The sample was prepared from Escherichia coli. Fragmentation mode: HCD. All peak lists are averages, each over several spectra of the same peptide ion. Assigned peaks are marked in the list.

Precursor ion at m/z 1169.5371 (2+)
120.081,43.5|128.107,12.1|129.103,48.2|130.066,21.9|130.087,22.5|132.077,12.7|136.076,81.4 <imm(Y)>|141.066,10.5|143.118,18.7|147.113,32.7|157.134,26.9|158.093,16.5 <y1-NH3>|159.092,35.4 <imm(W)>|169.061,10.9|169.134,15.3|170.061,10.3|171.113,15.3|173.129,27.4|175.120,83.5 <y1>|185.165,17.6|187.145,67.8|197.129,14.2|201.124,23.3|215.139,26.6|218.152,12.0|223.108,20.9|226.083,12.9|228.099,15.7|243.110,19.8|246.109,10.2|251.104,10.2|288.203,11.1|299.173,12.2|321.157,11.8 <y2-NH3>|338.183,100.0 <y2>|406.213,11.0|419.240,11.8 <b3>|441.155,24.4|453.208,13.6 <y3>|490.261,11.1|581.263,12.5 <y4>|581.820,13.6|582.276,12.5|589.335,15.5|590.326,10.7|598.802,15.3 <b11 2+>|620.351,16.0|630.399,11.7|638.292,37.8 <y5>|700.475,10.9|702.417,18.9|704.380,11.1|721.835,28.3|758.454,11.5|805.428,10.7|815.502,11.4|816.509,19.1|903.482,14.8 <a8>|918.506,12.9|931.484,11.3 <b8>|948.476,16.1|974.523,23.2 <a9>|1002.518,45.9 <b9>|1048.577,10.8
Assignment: VYRPSAWAAHGM(ox)DIEGQDYR
Assignment confidence: probable, 90%
Close rivals: none
Modified residues: oxidation on M12; Formula: C102H148N30O32S; Calculated mass: 2337.0597 Da; Backbone bonds with an ion: 9 of 19; Taxon: Escherichia coli; Stretches of unproven order: V1-R3, P4-A8, H10-G11, M12-E15